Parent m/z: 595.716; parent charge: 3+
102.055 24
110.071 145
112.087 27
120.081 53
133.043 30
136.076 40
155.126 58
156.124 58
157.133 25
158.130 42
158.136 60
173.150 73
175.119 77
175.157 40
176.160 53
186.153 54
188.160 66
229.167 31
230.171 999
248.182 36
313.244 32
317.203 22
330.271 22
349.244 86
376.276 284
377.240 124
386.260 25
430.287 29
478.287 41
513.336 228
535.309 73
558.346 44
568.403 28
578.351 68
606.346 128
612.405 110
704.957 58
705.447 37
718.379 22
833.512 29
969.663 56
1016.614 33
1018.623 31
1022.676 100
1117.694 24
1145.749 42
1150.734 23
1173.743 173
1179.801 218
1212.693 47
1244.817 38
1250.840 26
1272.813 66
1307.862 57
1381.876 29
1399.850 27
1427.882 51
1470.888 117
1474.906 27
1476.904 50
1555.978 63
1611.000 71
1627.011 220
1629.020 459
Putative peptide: [TMT6plex]-FTGAPLK[TMT6plex]VHK[TMT6plex] [0.99]
Modifications: a TMT 6/10/11-plex tag on the N-terminus, a TMT 6/10/11-plex tag on K7 and a TMT 6/10/11-plex tag on K10 | Monoisotopic mass: 1784.1281 Da | Protein: Metaxin-1 (MTX1, Q13505) | Position in protein: 181-190 | Taxon: Homo sapiens | Neutral mass: 1784.126 Da
What each peak is: 230.171 intact tag, 376.276 y(1), 513.336 y(2), 1179.801 y(6), 1173.743 b(7), 110.071 H immonium, 606.346 b(4), 377.240 b(1), 612.405 y(3), 349.244 a(1), 535.309 b(3), 578.351 a(4), 1272.813 b(8), 704.957 y(9)++, 1307.862 y(8), 969.663 y(4), 120.081 F immonium, 1145.749 a(7), 478.287 b(2), 1244.817 a(8), 568.403 internal-PLK[TMT6plex], 1250.840 y(7)

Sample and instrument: The sample comes from Homo sapiens. Sample conditions: strain: iPSC line with NKX2-1 GFP and SFTPC tdTomato reporters; material: iPSC-derived alveolar epithelial type 2 cells; genotype: doxycycline-inducible KRAS G12D in AAVS1; extract: whole proteome; tmt mix: doxycycline vs vehicle. Protease for the digest: trypsin. Instrument of acquisition: Q Exactive HF-X. The peak lists were processed by MaxQuant, which moves fragments of known charge to their 1+ m/z.